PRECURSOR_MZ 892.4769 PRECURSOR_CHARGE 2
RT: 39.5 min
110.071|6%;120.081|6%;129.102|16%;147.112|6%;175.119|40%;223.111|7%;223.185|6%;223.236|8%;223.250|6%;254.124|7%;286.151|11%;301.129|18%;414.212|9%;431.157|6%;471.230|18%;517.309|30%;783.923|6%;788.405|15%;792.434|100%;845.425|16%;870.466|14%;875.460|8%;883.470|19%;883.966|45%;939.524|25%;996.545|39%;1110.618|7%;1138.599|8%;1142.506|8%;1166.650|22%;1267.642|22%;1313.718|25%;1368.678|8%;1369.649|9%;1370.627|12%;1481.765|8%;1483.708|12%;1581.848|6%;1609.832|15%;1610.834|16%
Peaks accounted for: 175.119 is y1 +R, 517.309 is y4 +TIQ, 939.524 is y8, 996.545 is y9 +G, 1166.650 is y11 +GI, 1313.718 is y12 +F, 792.434 is y14^2 +NR, 471.230 is b4, 788.405 is b7 +FGI, 845.425 is b8 +G, 1138.599 is b11 +PPV, 1267.642 is b12 +E, 1368.678 is b13 +T, 1481.765 is b14 +I, 1609.832 is b15 +Q, 286.151 is y2-NH3, 783.923 is y14-NH3^2, 414.212 is b8-H2O^2, 883.470 is p-H2O^2, 883.966 is p-NH3^2, 120.081 is F immonium, 1610.834 is b15 isotope
Proposed sequence: AENRFGIGPPVETIQR
ID confidence: 99%
Chemical formula: C78H126N24O24 | Monoisotopic mass: 1782.9377 Da | Mass error: +0.9 ppm | Share of listed intensity explained: 75% | Backbone bonds with an ion: 10 of 15 | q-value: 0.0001 | Protein: Titin (TTN, Q8WZ42) | Measured neutral mass: 1782.939 Da | Order not shown by the fragments: A1-E2, N3-R4, G6-I7, P9-V11

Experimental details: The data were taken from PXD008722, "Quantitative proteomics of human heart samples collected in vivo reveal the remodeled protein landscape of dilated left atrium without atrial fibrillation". The sample under study is from Homo sapiens. Protein cleavage by trypsin. Run on Q Exactive, fragmented with HCD.